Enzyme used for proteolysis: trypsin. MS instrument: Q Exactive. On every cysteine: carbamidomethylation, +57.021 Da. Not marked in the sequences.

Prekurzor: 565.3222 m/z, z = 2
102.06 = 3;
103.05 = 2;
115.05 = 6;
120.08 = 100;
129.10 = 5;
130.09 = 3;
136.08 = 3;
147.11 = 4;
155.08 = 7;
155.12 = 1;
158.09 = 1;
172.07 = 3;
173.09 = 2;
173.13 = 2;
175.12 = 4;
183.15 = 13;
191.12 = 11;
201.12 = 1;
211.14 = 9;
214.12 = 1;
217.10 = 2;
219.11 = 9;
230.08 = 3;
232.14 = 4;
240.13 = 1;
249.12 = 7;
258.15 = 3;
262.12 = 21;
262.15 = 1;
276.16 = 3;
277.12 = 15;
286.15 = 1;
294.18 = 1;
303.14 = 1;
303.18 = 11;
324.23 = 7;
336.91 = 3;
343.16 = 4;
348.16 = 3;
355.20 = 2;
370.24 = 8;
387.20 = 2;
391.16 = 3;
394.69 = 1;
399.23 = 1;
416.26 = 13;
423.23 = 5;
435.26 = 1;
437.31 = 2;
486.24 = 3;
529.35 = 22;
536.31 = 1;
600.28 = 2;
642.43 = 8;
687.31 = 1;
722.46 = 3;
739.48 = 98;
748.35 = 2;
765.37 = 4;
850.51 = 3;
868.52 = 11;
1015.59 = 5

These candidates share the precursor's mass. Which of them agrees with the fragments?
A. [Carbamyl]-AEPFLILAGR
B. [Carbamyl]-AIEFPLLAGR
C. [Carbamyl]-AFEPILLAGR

C, that is, [Carbamyl]-AFEPILLAGR. Matched b and y ions by option: 8 for A, 7 for B and 13 for C.

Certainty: high, 90%
Identified fragments: 175.12 y(1); 232.14 y(2); 303.18 y(3); 416.26 y(4); 529.35 y(5); 642.43 y(6); 739.48 y(7); 370.24 y(7)^2+; 868.52 y(8); 1015.59 y(9); 115.05 b(1); 262.12 b(2); 391.16 b(3); 158.09 y(1)-NH3; 286.15 y(3)-NH3; 399.23 y(4)-NH3; 722.46 y(7)-NH3; 850.51 y(8)-H2O; 183.15 internal-PI-CO; 211.14 internal-PI; 249.12 internal-FE-CO; 277.12 internal-FE; 324.23 internal-PIL; 437.31 internal-PILL; 102.06 Imm-E; 120.08 Imm-F